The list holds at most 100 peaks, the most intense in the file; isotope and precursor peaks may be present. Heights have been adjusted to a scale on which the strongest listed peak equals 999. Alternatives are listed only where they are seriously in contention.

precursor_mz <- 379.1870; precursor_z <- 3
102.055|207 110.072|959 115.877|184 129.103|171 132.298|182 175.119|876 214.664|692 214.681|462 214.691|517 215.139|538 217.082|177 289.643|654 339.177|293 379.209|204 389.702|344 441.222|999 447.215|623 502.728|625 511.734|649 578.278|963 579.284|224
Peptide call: LEDTVHHER - 99%
Modifications: none; Elemental formula: C47H74N16O17; Error: -2.3 ppm; Matched intensity: 77%; Bond coverage: 7 of 8; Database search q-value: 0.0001; Protein: Rho GTPase-activating protein 22 (Arhgap22, Q8BL80); Location: 163-171; Protein's organism: Mus musculus; Order taken from the database: H7-E8
Identified fragments:
y3: 441.22
y4: 578.28
imm(H): 110.07
y1: 175.12
y4++: 289.64
y8++: 511.73
y8-H2O++: 502.73
y7++: 447.22
a2: 215.14
y6++: 389.70
y5++: 339.18
y4 13C: 579.28
imm(E): 102.06
internal DT: 217.08

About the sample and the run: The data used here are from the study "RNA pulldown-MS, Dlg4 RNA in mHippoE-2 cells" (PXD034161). The sample derives from Mus musculus. Sample conditions: strain: mHippoE-2; material: hippocampal cell line lysate; extract: RNA pulldown, streptavidin-agarose, biotin elution. enzyme=trypsin. Run on Q Exactive HF.